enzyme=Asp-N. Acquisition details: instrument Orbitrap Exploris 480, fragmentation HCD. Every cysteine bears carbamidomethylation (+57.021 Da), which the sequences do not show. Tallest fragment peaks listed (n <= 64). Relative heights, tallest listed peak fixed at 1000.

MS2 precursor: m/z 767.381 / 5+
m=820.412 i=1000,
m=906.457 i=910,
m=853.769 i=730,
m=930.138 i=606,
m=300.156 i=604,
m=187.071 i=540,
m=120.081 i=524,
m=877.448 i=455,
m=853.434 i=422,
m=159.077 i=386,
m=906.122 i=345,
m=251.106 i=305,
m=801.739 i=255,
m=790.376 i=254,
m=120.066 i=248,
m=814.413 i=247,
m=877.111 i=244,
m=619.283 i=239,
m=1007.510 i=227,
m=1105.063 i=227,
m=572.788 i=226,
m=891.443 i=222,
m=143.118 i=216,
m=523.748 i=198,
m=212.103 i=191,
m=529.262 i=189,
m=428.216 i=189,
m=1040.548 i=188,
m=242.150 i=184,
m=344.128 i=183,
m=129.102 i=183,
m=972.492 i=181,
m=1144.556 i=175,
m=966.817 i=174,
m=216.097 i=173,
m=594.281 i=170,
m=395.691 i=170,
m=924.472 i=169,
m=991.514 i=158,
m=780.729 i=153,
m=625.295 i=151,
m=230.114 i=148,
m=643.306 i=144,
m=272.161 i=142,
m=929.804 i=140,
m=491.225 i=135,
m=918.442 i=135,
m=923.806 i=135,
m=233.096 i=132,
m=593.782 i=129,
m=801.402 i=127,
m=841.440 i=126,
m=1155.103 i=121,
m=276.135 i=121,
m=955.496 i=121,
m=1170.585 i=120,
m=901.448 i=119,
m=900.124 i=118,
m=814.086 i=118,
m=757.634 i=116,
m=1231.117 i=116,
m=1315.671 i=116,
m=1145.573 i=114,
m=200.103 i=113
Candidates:
- DAIQTNFQQASAVGSSSRAQQALSELHTVEKAVEMT, almost certain
Modified residues: none; Theoretical neutral mass: 3831.8697 Da; Intensity explained: 68%; Bond coverage: 18 of 35; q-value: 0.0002; Neutral mass: 3831.869 Da; Order not shown by the fragments: D1-A2, S15-L26, V29-E34
Peak labels:
- y(1), 120.066
- immonium F, 120.081
- a(2), 159.077
- b(2), 187.071
- int. QA, 200.103
- int. QT-18, 212.103
- int. TN, 216.097
- int. QT, 230.114
- y(2)-18, 233.096
- int. IQ, 242.150
- y(2), 251.106
- a(3), 272.161
- int. FQ, 276.135
- b(3), 300.156
- y(7)-17^2, 395.691
- b(4), 428.216
- int. QTNF, 491.225
- b(5), 529.262
- y(10)^2, 572.788
- b(6)-18, 625.295
- b(6), 643.306
- b(7), 790.376
- y(22)^3, 801.402
- y(22)^3+i, 801.739
- y(23)^3, 820.412
- y(24)^3, 853.434
- y(24)^3+i, 853.769
- y(25)^3, 877.111
- y(25)^3+i, 877.448
- y(26)^3, 906.122
- y(8), 906.457
- b(8), 918.442
- y(27)^3, 929.804
- y(28)^3, 972.492
- y(9), 1007.510
- y(10), 1144.556